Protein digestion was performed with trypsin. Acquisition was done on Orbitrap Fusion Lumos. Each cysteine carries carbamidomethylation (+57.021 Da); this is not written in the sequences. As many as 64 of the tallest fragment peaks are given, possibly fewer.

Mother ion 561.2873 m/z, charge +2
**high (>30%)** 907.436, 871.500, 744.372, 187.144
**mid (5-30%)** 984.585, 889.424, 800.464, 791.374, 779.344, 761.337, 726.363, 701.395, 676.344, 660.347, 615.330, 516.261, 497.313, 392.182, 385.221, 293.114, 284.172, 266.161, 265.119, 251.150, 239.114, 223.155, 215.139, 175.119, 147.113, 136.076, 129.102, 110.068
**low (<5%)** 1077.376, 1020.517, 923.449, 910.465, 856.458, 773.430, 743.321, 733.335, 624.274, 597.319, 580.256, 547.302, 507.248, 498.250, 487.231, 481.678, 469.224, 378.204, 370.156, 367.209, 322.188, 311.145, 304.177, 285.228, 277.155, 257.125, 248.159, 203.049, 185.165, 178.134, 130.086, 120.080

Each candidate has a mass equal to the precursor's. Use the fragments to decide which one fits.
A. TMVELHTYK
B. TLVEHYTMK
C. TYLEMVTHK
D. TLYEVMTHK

Candidate D. Matching the b and y ions to the spectrum gives 2 for A, 4 for B, 9 for C and 11 for D.

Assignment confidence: confident
Annotated peaks: 129.10: y1-H2O+; 130.09: y1-NH3+; 136.08: immonium Y; 147.11: y1+; 187.14: a2+; 215.14: b2+; 239.11: internal TH; 265.12: internal YE-CO; 266.16: y2-H2O+; 277.16: internal LY; 284.17: y2+; 293.11: internal YE; 367.21: y3-H2O+; 370.16: internal MTH; 378.20: b3+; 385.22: y3+; 392.18: internal YEV; 469.22: internal VMTH; 498.25: y4-H2O+; 507.25: b4+; 516.26: y4+; 597.32: y5-H2O+; 615.33: y5+; 726.36: y6-H2O+; 744.37: y6+; 889.42: y7-H2O+; 907.44: y7+; 1020.52: y8+